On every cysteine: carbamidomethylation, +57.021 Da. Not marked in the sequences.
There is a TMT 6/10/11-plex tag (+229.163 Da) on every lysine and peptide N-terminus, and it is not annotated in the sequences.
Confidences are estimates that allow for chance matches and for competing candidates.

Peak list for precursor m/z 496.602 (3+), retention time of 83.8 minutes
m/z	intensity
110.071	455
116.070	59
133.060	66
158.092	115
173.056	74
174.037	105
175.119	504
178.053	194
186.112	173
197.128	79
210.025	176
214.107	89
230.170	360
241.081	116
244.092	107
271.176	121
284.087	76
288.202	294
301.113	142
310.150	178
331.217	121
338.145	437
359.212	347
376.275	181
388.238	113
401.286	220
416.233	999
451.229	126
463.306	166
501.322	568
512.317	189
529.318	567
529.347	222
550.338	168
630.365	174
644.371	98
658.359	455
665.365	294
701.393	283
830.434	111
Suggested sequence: EGLEEGDQILR, high, 99%
Chemical formula: C60[13C]4H107N16[15N]O23 | Explained intensity: 66% | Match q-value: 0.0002 | From protein: Tight junction protein 1 (TJP1, Q07157) | Protein positions: 459-469 | Species: Homo sapiens | Neutral mass: 1486.784 Da
What each peak is: [(158.09, "y1-NH3"), (173.06, "int(GD)"), (175.12, "y1"), (230.17, "tag ion"), (244.09, "int(DQ)"), (271.18, "y2-NH3"), (288.20, "y2"), (301.11, "int(GDQ)"), (331.22, "a1"), (359.21, "b1"), (388.24, "a2"), (401.29, "y3"), (416.23, "b2"), (501.32, "a3"), (512.32, "y4-NH3"), (529.32, "b3"), (529.35, "y4"), (630.37, "a4"), (644.37, "y5"), (658.36, "b4"), (701.39, "y6"), (830.43, "y7")]

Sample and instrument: Source species: Homo sapiens. Sample conditions: strain: KKU-213; material: biliary tract cancer cells; extract: whole proteome. Cleaved with trypsin. Instrument of acquisition: Q Exactive.